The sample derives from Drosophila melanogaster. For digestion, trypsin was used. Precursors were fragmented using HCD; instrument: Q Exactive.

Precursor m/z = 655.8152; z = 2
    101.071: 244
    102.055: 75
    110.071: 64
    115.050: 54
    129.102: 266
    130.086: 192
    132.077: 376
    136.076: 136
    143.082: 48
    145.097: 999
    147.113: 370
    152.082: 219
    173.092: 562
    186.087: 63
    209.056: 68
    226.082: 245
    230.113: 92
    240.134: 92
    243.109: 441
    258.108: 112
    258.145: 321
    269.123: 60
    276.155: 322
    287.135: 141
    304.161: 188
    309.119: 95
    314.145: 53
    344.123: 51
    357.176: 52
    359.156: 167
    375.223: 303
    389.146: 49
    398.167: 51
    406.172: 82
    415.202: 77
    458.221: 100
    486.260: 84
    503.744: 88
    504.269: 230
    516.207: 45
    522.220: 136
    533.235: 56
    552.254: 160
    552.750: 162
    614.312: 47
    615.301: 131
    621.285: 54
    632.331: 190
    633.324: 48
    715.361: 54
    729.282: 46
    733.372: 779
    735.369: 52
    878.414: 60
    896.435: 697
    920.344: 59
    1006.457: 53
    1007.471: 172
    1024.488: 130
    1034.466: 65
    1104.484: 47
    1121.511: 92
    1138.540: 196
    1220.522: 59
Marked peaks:
y(1)	147.113
y(2)	276.155
y(3)	375.223
y(4)	504.269
y(5)	632.331
y(6)	733.372
y(7)	896.435
y(8)	1024.488
y(9)	1138.540
b(2)	173.092
b(3)	287.135
y(1)-H2O	129.102
y(1)-NH3	130.086
y(2)-H2O	258.145
y(4)-H2O	486.260
y(5)-H2O	614.312
y(5)-NH3	615.301
y(6)-H2O	715.361
y(8)-NH3	1007.471
y(8)-H2O++	503.744
y(9)-NH3	1121.511
b(3)-H2O	269.123
b(4)-NH3	398.167
a(2)	145.097
internal AN	186.087
internal TQ	230.113
internal NQ	243.109
internal QE	258.108
internal ANQ	314.145
internal QEV	357.176
internal TQE	359.156
internal NQY	406.172
internal TQEV	458.221
internal YTQE	522.220
imm(Q)	101.071
imm(E)	102.055
imm(Y)	136.076
Proposed peptide: TANQYTQEVEK, probability 0.99
Mods: none
Calculated monoisotopic mass: 1309.6150 Da
Error: +0.6 ppm
Bond coverage: 9 of 10
Observed mass: 1309.616 Da
Residues whose order the peaks leave open: T1-A2